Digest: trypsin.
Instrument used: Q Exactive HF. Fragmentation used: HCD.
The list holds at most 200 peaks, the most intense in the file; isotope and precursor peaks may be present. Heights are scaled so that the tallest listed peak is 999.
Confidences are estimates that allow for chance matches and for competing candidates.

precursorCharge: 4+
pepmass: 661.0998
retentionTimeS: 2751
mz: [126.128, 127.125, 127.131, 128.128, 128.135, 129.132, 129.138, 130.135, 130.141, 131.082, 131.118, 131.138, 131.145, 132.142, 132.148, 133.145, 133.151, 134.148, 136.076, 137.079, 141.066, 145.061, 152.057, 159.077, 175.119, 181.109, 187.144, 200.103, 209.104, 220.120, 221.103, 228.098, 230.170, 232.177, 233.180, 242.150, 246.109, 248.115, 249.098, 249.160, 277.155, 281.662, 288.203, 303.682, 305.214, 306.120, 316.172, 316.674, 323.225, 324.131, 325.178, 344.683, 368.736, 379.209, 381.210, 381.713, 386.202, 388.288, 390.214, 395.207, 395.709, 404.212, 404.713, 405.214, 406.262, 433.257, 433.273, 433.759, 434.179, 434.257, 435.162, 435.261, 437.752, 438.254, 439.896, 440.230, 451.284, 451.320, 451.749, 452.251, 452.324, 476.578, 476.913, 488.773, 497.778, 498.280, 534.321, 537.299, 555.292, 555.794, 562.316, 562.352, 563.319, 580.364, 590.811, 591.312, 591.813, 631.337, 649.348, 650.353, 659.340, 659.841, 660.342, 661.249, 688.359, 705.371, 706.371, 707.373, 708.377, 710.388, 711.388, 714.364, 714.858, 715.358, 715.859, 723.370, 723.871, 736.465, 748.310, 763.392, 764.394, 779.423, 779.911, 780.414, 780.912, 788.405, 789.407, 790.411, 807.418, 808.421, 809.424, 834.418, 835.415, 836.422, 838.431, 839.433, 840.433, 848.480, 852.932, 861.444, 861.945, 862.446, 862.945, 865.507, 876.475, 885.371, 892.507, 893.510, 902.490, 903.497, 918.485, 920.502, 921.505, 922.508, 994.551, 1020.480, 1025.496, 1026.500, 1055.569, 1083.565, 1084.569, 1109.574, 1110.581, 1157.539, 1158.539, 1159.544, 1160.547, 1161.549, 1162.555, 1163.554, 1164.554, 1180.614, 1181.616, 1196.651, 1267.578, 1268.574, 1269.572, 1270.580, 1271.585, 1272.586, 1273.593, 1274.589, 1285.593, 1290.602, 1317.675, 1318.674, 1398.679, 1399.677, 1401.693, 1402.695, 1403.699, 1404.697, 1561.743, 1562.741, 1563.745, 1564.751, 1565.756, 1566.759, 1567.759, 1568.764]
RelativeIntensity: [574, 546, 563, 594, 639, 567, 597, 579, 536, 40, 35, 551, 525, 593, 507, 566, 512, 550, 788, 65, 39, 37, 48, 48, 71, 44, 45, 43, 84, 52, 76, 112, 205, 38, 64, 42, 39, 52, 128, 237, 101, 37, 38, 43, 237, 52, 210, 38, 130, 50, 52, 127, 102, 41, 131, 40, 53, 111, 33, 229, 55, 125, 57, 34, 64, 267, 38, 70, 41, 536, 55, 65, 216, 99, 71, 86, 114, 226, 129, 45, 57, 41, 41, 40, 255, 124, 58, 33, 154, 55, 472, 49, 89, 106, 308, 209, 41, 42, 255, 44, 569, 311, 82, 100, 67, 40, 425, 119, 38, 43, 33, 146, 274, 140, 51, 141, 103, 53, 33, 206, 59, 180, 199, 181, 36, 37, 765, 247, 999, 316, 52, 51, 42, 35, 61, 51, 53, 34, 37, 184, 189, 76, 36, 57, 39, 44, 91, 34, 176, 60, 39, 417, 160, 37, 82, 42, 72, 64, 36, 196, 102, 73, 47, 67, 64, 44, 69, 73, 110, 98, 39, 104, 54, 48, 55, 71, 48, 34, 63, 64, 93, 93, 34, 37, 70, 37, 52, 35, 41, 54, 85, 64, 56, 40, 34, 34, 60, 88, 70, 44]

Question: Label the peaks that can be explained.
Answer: reporter ion = 126.128; reporter ion = 127.125; reporter ion = 127.131; reporter ion = 128.128; reporter ion = 128.135; reporter ion = 129.132; reporter ion = 129.138; reporter ion = 130.135; reporter ion = 130.141; internal GT-CO = 131.082; reporter ion = 131.138; reporter ion = 131.145; reporter ion = 132.142; reporter ion = 132.148; reporter ion = 133.145; reporter ion = 133.151; reporter ion = 134.148; immonium Y = 136.076; immonium Y isotope = 137.079; internal GT-H2O = 141.066; internal SG = 145.061; internal GT = 159.077; internal HA-CO = 181.109; internal HA = 209.104; internal SGT-H2O = 228.098; internal LQ = 242.150; internal SGT = 246.109; internal IY-CO = 249.160; internal IY = 277.155; whole tag = 305.214; internal HAD = 324.131; y3++ = 368.736; internal LQH = 379.209; internal YLQ = 405.214; a1+ = 406.262; y4++ = 433.257; y4++ isotope = 433.759; b1+ = 434.257; b1+ isotope = 435.261; y8+++ = 439.896; y8+++ isotope = 440.230; y1+ = 451.320; y1+ isotope = 452.324; y5-H2O++ = 488.773; y5++ = 497.778; y5++ isotope = 498.280; a2+ = 534.321; y6++ = 555.292; y6++ isotope = 555.794; b2+ = 562.316; y2-H2O+ = 562.352; b2+ isotope = 563.319; y2+ = 580.364; y7++ = 590.811; y7++ isotope = 591.312; y7++ 2nd isotope = 591.813; b3-H2O+ = 631.337; b3+ = 649.348; b3+ isotope = 650.353; y8++ = 659.340; y8++ isotope = 659.841; y8++ 2nd isotope = 660.342; b4-H2O+ = 688.359; b4+ = 706.371; b4+ isotope = 707.373; b4+ 2nd isotope = 708.377; y9-H2O++ = 714.364; y9-NH3++ = 714.858; y9-NH3++ isotope = 715.358; y9-NH3++ 2nd isotope = 715.859; y9++ = 723.370; y9++ isotope = 723.871; y3+ = 736.465; a5+ = 779.423; y10++ = 779.911; y10++ isotope = 780.414; y10++ 2nd isotope = 780.912; b5-H2O+ = 789.407; b5-H2O+ isotope = 790.411; b5+ = 807.418; b5+ isotope = 808.421; b5+ 2nd isotope = 809.424; y4-NH3+ = 848.480; y11-NH3++ = 852.932; y11++ = 861.444; y11++ isotope = 861.945; y11++ 2nd isotope = 862.446; y11++ 3rd isotope = 862.945; y4+ = 865.507; a6+ = 892.507; a6+ isotope = 893.510; b6-H2O+ = 902.490; b6-H2O+ isotope = 903.497; b6+ = 920.502; b6+ isotope = 921.505; b6+ 2nd isotope = 922.508; y5+ = 994.551; a7+ = 1055.569; b7+ = 1083.565; b7+ isotope = 1084.569; y6+ = 1109.574; y6+ isotope = 1110.581; y7+ = 1180.614; y7+ isotope = 1181.616; b8+ = 1196.651; y8+ = 1317.675; y8+ isotope = 1318.674

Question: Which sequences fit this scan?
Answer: (tmtpro)-EQSGTIYLQHADEEREK(tmtpro)
Reliability: firm
Lower-ranked matches: none close

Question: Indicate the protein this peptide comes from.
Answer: Nuclear pore glycoprotein p62 (Nup62, Q63850), residues 420 to 436.

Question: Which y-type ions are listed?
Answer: y1, y2, y3, y4, y5, y6, y7, y8, y9, y10 and y11.